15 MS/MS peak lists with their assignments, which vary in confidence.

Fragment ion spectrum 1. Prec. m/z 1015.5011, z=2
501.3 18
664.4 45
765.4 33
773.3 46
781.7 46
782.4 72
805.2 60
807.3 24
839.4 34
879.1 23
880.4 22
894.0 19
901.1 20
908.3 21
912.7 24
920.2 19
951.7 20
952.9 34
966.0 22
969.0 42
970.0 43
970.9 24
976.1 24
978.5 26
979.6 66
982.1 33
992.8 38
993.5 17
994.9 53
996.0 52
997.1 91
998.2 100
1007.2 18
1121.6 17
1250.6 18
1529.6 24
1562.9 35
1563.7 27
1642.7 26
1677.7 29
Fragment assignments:
y4	501.3
y5 +Y	664.4
y6 +T	765.4
y8 +NL	992.8
y9 +E	1121.6
y10 +E	1250.6
y13 +PNT	1562.9
y14 +D	1677.7
y14++	839.4
b8	908.3
a8	880.4
Assignment: GFFDPNTEENLTYLQLK at M+1, probability 70%; else something unlisted, probability 30%

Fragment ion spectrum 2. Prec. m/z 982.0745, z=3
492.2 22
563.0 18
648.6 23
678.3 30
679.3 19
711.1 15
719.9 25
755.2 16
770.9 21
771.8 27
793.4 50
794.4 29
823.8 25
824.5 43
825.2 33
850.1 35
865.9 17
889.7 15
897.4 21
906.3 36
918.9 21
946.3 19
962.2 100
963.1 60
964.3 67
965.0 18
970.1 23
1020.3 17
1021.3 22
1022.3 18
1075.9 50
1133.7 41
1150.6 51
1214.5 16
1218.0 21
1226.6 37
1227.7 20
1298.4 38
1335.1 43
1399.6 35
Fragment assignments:
y4	492.2
y5 +W	678.3
y6 +D	793.4
y7 +L	906.3
y8 +D	1021.3
y9 +E	1150.6
b15++	823.8
b16++ +F	897.4
b17++ +E	962.2
b19++ +DL	1075.9
b20++ +D	1133.7
b21++ +W	1226.6
b21-NH3++ or b21-H2O++	1218.0
y6 isotope	794.4
Assignment: DSSDLQSSHC[Carbamidomethyl]TLDEAFEDLDWDTEK at M+1, probability 90%
Formula: C122H179N31O52S; Monoisotopic mass: 2942.2036 Da

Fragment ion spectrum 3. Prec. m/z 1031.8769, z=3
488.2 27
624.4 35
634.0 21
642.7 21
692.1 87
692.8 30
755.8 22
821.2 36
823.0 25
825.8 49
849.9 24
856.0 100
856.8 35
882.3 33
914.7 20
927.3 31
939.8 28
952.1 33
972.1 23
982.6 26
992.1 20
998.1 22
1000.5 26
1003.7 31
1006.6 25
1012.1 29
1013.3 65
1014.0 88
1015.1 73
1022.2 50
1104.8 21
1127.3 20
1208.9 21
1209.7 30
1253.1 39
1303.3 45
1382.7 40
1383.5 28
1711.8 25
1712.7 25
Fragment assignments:
y4	488.2
y9	1000.5
y16++	856.0
b12++	642.7
b13 +V	1382.7
b13++	692.1
b16++ +PGL	825.8
b17++ +L	882.3
b18++ +D	939.8
b19++ +Q	1003.7
b23++	1208.9
b24++ +S	1253.1
b25++ +T	1303.3
y9-H2O	982.6
b13 isotope	1383.5
Assignment: RPQQPNPPSAPLVPGLLDQSNPLSTPM[Oxidation]PK at M+1, probability 55%; else RPQQPNPPSAPLVPGLLDQ[Deamidated]SNPLSTPM[Oxidation]PK, probability 10%; else RPQQPN[Deamidated]PPSAPLVPGLLDQSNPLSTPM[Oxidation]PK, probability 5%; else RPQQ[Deamidated]PNPPSAPLVPGLLDQSNPLSTPM[Oxidation]PK, probability 5%; else something unlisted, probability 25%

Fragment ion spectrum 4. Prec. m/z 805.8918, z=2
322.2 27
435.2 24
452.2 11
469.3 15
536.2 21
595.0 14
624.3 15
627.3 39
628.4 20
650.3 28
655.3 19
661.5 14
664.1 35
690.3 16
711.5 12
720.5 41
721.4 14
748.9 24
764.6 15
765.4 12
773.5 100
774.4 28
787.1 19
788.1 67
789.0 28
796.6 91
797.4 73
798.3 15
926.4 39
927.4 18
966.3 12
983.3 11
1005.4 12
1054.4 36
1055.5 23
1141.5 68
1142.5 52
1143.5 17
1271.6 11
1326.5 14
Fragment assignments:
y2 +FR	322.2
y3 +L	435.2
y4 +T	536.2
y5 +N	650.3
y7 +EM[Oxidation]	926.4
y8 +Q	1054.4
y9 +S	1141.5
y11 +GQ	1326.5
y11++	664.1
y12++ +I	720.5
y13++ +G	748.9
b5	469.3
y12-H2O++	711.5
b5-NH3	452.2
b12-NH3	1271.6
parent-H2O++	796.6
y7 isotope	927.4
y8 isotope	1055.5
y9 isotope	1142.5
Assignment: LGIGQSQEM[Oxidation]NTLFR at M+1, probability 60%; else LGIGQSQ[Deamidated]EM[Oxidation]NTLFR, probability 20%; else something unlisted, probability 20%

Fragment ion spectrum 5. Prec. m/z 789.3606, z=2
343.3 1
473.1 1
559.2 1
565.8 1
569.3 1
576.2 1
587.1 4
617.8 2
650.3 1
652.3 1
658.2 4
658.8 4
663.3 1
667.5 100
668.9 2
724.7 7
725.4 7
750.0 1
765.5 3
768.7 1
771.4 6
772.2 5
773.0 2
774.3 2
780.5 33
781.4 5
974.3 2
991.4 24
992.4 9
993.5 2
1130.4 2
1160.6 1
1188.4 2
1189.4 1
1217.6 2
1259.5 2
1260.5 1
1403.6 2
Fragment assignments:
y5	576.2
y6 +S	663.3
y9 +PCQ	991.4
y11++ +SR	617.8
y12++ +V	667.5
y13++ +D	724.7
b5	587.1
b10	1188.4
b11 +A	1259.5
b13 +GS	1403.6
y7-NH3	774.3
b5-H2O	569.3
parent-H2O++	780.5
y9 isotope	992.4
b10 isotope	1189.4
b11 isotope	1260.5
Assignment: EDVSRPCQSWAGSR, probability 99%
Formula: C64H100N22O23S; Monoisotopic mass: 1576.7052 Da

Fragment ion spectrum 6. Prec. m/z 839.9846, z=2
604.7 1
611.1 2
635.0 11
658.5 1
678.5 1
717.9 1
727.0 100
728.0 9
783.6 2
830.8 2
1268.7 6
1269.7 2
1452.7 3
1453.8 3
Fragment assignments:
y6	658.5
y12	1268.7
y12++	635.0
y14 +PS	1452.7
y14++	727.0
y15++ +L	783.6
y12 isotope	1269.7
y14 isotope	1453.8
Assignment: LLPSPEAEAIELAVVK, probability 90%
Formula: C77H131N17O24; Monoisotopic mass: 1677.9553 Da; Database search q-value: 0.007

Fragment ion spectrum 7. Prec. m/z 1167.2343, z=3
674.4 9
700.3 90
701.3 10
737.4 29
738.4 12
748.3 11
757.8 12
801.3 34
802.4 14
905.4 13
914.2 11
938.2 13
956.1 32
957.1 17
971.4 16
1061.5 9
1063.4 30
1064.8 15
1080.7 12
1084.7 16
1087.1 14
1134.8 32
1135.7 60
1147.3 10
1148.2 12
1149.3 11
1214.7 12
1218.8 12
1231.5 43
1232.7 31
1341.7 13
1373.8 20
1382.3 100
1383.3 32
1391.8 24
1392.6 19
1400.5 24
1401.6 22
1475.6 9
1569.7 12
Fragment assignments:
y6	700.3
y7 +T	801.3
y9 +GL	971.4
y10 +L	1084.7
y22++	1134.8
y24++ +PA	1218.8
y28++	1382.3
b8	737.4
b10 +PA	905.4
b12 +GT	1063.4
b14 +PA	1231.5
b30++	1400.5
b30-H2O++	1391.8
y6 isotope	701.3
b8 isotope	738.4
y7 isotope	802.4
Assignment: GAM[Oxidation]PPAPVPAGTPAPPGPATM[Dioxidation]MPDGTLGLTPPTTER, probability 20%; else GAM[Oxidation]PPAPVPAGTPAPPGPATMM[Dioxidation]PDGTLGLTPPTTER, probability 15%; else something unlisted, probability 65%

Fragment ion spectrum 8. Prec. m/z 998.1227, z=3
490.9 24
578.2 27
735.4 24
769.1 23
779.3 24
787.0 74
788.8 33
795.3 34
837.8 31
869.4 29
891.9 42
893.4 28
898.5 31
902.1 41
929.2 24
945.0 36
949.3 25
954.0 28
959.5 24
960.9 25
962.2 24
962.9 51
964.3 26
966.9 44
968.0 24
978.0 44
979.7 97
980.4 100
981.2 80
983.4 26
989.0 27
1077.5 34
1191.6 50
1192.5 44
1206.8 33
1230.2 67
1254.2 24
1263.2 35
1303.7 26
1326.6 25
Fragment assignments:
y10	1191.6
y16++	954.0
b16++	929.2
y10 isotope	1192.5
Assignment: LLDRNQDETEDTELQGM[Oxidation]NEYLSSFK at M+1, probability 20%; else LLDRNQDETEDTELQGM[Oxidation]N[Deamidated]EYLSSFK, probability 10%; else LLDRN[Deamidated]QDETEDTELQGM[Oxidation]NEYLSSFK, probability 5%; else something unlisted, probability 65%

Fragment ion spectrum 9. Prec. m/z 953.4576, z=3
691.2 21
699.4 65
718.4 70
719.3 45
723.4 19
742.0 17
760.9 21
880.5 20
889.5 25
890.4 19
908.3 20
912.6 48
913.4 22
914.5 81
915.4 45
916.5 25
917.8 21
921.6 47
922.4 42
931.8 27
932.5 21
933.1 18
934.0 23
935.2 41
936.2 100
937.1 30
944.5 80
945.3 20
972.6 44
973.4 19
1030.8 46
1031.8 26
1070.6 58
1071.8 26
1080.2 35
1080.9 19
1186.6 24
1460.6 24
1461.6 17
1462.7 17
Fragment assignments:
y18++	1030.8
y19++ +V	1080.2
y21++ +LV	1186.6
b13	1460.6
b17++	972.6
b19++ +PV	1070.6
y15++ or b16++	908.3
b13 isotope	1461.6
Assignment: NNEELVVSASC[Carbamidomethyl]KEPEQEPVPAQ[Deamidated]FQK, probability 25%; else NNEELVVSASC[Carbamidomethyl]KEPEQEPVPAQFQ[Deamidated]K, probability 20%; else NNEELVVSASC[Carbamidomethyl]KEPEQEPVPAQFQK at M+1, probability 20%; else NNEELVVSASC[Carbamidomethyl]KEPEQ[Deamidated]EPVPAQFQK, probability 10%; else something unlisted, probability 25%

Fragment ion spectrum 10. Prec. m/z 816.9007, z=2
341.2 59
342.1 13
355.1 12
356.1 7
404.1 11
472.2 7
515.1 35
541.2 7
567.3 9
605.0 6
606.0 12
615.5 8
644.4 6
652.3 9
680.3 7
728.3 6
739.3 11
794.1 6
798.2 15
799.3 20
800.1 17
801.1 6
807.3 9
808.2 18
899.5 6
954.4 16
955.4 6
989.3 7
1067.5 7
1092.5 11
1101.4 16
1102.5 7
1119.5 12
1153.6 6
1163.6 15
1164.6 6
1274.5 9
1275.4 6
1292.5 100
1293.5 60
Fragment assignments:
y3 +PPK	341.2
y10	1092.5
y11 +A	1163.6
b6	541.2
b10	989.3
b13 +GFV	1292.5
b13-H2O	1274.5
parent-H2O++	808.2
y11 isotope	1164.6
b13-H2O isotope	1275.4
b13 isotope	1293.5
Assignment: GLEAVACDTEGFVPPK, probability 90%
Formula: C72H113N17O24S; Monoisotopic mass: 1631.7865 Da

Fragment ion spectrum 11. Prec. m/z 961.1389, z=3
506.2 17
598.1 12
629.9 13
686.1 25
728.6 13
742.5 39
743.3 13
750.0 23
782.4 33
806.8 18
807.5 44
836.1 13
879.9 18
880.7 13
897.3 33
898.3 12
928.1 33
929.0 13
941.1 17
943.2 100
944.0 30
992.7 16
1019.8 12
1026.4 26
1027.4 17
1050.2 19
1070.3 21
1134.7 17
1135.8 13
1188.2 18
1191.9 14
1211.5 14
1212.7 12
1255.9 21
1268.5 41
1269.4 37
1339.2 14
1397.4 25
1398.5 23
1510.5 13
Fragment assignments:
y23++	1191.9
b12++	686.1
b18++	1019.8
b23++	1268.5
Assignment: EKLELAASFSFFGNVM[Oxidation]SM[Dioxidation]ASVQLAGAK, probability 35%; else something unlisted, probability 65%

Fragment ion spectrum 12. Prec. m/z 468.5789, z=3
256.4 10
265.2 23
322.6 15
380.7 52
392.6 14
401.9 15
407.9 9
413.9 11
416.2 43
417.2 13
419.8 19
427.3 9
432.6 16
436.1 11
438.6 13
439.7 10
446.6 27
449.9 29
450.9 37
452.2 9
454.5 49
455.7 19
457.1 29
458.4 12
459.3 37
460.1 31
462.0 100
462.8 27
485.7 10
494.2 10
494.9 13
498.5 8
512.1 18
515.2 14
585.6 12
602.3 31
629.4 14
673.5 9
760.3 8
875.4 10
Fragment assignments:
y3 +IQR	416.2
y4 +V	515.2
y5 +S	602.3
y6 +A	673.5
y7 +S	760.3
y7++	380.7
y8 +D	875.4
y8++	438.6
b4++	265.2
b5++ +D	322.6
b7++ +SA	401.9
b9++ +SV	494.9
b4-NH3	512.1
b9-H2O++	485.7
y3 isotope	417.2
Assignment: KREN[Deamidated]DSASVIQR, probability 98%
Formula: C56H98N20O22; Monoisotopic mass: 1402.7165 Da; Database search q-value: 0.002

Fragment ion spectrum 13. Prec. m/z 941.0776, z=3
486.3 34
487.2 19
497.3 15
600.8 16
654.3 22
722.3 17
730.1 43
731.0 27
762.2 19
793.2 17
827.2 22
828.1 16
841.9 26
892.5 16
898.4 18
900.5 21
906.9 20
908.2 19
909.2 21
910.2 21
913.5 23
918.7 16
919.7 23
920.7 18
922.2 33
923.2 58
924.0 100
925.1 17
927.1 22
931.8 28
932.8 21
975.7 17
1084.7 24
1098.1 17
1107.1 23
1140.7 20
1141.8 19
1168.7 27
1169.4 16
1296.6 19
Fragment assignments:
y4	486.3
y6 +PA	654.3
y8 +MQ	913.5
y17++	922.2
y21++	1107.1
b7	722.3
b8 +A	793.2
b17++	841.9
b21++	1084.7
b23++ +PA	1168.7
b26+++ +PQN	892.5
Assignment: N[Deamidated]GADHLLADAYSGHDGSPEMQPAPQNK, probability 60%; else something unlisted, probability 40%

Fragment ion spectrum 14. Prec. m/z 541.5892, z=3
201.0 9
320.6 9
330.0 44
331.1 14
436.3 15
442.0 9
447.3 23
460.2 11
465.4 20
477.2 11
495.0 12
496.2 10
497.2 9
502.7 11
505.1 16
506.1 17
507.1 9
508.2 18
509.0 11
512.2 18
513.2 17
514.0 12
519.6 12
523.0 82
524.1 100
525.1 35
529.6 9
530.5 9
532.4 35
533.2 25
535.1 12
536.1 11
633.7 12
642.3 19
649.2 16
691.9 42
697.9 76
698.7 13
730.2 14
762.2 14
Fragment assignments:
y3 +FW[Dioxidation]K	512.2
y4 +H	649.2
y6++ +MI	447.3
y9++ +EED	633.7
y10++ +K	697.9
b6	730.2
a2	201.0
y5 or y11++	762.2
Assignment: VEKEEDMIHFW[Dioxidation]K, probability 85%; else something unlisted, probability 15%
Formula: C73H107N17O23S; Monoisotopic mass: 1621.7446 Da; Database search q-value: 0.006

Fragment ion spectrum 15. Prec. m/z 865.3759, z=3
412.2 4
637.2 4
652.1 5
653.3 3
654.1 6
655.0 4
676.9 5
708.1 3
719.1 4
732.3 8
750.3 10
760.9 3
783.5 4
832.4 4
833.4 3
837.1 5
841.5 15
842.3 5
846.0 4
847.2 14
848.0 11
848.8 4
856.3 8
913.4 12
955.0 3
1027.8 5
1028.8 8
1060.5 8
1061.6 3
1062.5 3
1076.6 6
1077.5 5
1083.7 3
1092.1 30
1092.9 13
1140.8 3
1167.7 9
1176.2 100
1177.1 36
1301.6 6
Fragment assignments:
y4	412.2
y8	913.4
b17++	841.5
b21++	1092.1
b22++ +P	1140.8
b23++ +A	1176.2
b17-H2O++	832.4
y22-H2O++ or b23-NH3++	1167.7
Assignment: NGADHLLADAYSGHDGSPEM[Oxidation]QPAPQ, probability 70%; else something unlisted, probability 30%

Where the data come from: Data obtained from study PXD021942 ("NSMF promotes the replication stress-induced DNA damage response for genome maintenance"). The origin of the sample is Homo sapiens. The sample: strain: HEK293T; material: cell lysate; extract: FLAG-M2 immunoprecipitation, in-gel digest. Digest: trypsin. Fragmentation was carried out by CID, with Orbitrap Fusion Lumos as the instrument. The fragment scans are low resolution (about ±0.5 m/z).